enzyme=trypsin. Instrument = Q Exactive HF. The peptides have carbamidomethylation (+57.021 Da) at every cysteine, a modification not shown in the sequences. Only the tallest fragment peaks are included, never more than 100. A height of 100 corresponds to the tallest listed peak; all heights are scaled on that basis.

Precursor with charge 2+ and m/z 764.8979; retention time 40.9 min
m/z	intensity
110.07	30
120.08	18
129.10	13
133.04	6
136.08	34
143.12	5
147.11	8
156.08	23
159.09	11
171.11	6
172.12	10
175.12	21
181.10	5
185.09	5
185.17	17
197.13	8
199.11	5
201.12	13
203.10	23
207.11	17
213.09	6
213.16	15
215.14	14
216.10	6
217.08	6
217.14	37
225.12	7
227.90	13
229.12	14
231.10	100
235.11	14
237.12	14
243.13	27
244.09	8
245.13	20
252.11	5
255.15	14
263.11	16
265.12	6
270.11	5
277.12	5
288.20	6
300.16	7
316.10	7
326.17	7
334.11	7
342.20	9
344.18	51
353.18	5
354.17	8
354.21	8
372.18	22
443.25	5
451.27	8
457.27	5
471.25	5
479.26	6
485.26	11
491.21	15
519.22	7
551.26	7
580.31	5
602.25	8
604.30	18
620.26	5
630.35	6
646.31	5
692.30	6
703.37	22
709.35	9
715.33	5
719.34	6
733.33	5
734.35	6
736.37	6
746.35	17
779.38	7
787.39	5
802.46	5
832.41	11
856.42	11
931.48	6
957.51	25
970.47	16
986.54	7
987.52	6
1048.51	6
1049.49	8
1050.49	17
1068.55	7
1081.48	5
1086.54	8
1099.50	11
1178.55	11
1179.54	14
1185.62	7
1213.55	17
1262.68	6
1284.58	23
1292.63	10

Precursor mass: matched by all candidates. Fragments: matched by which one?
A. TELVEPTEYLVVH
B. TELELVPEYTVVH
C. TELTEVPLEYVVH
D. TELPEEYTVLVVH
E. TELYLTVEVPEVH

Candidate A: TELVEPTEYLVVH.

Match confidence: confident, 99%
Peak assignments: 231.10: b2, 344.18: b3, 136.08: imm Y, 110.07: imm H, 957.51: y8, 203.10: a2, 156.08: y1, 703.37: PTEYLV internal, 604.30: PTEYL internal, 491.21: PTEY internal, 255.15: y2, 342.20: ELV internal, 354.21: y3, 1086.54: y9, 326.17: b3-18, 1185.62: y10, 213.09: b2-18, 479.26: y8^2+, 443.25: b4